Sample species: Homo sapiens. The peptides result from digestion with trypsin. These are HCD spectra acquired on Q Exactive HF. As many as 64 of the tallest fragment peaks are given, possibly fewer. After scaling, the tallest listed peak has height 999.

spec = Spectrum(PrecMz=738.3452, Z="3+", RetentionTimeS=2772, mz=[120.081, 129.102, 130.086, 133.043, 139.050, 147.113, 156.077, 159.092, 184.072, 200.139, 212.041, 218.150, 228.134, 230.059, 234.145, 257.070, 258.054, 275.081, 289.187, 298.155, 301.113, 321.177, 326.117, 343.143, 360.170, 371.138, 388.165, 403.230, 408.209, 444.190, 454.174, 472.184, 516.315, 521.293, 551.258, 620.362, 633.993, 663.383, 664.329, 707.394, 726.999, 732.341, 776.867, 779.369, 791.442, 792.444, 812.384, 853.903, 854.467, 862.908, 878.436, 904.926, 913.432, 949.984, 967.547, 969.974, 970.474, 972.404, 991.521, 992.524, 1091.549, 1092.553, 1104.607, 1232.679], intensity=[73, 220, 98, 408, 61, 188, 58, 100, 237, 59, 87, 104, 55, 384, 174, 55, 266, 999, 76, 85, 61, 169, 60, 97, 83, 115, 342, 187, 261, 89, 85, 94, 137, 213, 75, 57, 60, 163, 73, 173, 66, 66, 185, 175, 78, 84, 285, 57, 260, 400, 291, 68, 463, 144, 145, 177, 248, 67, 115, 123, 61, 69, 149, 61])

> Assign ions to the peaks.
275.081 (b2), 913.432 (y16^2), 133.043 (a1), 862.908 (y15^2), 388.165 (b3), 812.384 (y14^2), 258.054 (b2-NH3), 408.209 (y4), 854.467 (y8), 970.474 (y17^2 13C), 129.102 (y1-H2O), 521.293 (y5), 147.113 (y1), 776.867 (y13^2), 969.974 (y17^2), 234.145 (y2), 707.394 (y7), 321.177 (y3), 1104.607 (y10), 967.547 (y9), 371.138 (b3-NH3), 130.086 (y1-NH3), 472.184 (b4-NH3), 360.170 (a3), 120.081 (immonium F), 904.926 (y16-NH3^2), 732.341 (p-H2O^3), 200.139 (int(NL-CO)), 620.362 (y6), 853.903 (y15-H2O^2), 228.134 (int(NL)), 257.070 (b2-H2O)

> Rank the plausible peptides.
1) C[Carbamidomethyl]NLTTAC[Carbamidomethyl]C[Carbamidomethyl]QHLFSVLSSSK (99%)
Probable second peptide in the scan: LGEHNIDVLEGNEQFINAAK (3+, m/z 737.71): 218.150 (y2), 289.187 (y3), 403.230 (y4), 516.315 (y5), 551.258 (b5), 663.383 (y6), 779.369 (b7), 791.442 (y7), 878.436 (b8), 991.521 (b9), 1091.549 (y10)